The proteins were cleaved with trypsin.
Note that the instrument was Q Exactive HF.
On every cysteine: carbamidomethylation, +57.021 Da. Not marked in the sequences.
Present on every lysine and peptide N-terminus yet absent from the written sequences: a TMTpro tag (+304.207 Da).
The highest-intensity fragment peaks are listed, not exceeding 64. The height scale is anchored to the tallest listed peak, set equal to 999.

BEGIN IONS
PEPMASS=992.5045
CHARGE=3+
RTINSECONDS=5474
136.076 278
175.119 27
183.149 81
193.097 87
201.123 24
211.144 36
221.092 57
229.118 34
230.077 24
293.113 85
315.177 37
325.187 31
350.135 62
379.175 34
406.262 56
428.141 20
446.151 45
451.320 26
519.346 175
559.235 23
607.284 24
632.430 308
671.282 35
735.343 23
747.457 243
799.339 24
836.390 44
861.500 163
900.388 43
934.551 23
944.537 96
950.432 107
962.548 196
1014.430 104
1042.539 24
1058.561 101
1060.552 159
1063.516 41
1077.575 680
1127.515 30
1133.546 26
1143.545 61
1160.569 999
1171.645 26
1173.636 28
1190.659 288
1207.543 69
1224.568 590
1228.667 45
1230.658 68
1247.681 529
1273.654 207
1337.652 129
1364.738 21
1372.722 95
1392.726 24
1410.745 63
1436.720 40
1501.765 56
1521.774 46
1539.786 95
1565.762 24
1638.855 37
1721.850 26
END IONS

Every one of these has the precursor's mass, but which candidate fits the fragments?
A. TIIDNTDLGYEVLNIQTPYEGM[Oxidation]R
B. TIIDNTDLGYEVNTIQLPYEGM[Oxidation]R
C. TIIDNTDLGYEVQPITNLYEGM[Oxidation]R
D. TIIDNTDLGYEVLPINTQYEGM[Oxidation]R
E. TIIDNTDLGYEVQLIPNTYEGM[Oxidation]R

D, which is TIIDNTDLGYEVLPINTQYEGM[Oxidation]R.

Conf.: firm
Peak annotations: 136.08 = imm Y | 175.12 = y_1 | 183.15 = int(LP-CO) | 193.10 = int(GY-CO) | 201.12 = int(ID-CO) | 211.14 = int(LP) | 221.09 = int(GY) | 229.12 = int(ID) | 230.08 = int(DN) | 293.11 = int(YE) | 315.18 = y_3-CH4SO | 325.19 = int(PIN) | 350.14 = int(GYE) | 379.18 = y_3 | 406.26 = b_1 | 446.15 = int(DNTD) | 519.35 = b_2 | 607.28 = y_5-CH4SO | 632.43 = b_3 | 671.28 = y_5 | 735.34 = y_6-CH4SO | 747.46 = b_4 | 799.34 = y_6 | 836.39 = y_7-CH4SO | 861.50 = b_5 | 900.39 = y_7 | 934.55 = a_6 | 944.54 = b_6-H2O | 950.43 = y_8-CH4SO | 962.55 = b_6 | 1014.43 = y_8 | 1060.55 = b_7-NH3 | 1063.52 = y_9-CH4SO | 1077.58 = b_7 | 1127.52 = y_9 | 1160.57 = y_10-CH4SO | 1173.64 = b_8-NH3 | 1190.66 = b_8 | 1207.54 = y_10-NH3 | 1224.57 = y_10 | 1230.66 = b_9-NH3 | 1247.68 = b_9 | 1273.65 = y_11-CH4SO | 1337.65 = y_11 | 1372.72 = y_12-CH4SO | 1392.73 = b_10-H2O | 1410.75 = b_10 | 1436.72 = y_12 | 1501.77 = y_13-CH4SO | 1521.77 = b_11-H2O | 1539.79 = b_11 | 1565.76 = y_13 | 1638.86 = b_12 | 1721.85 = y_15-CH4SO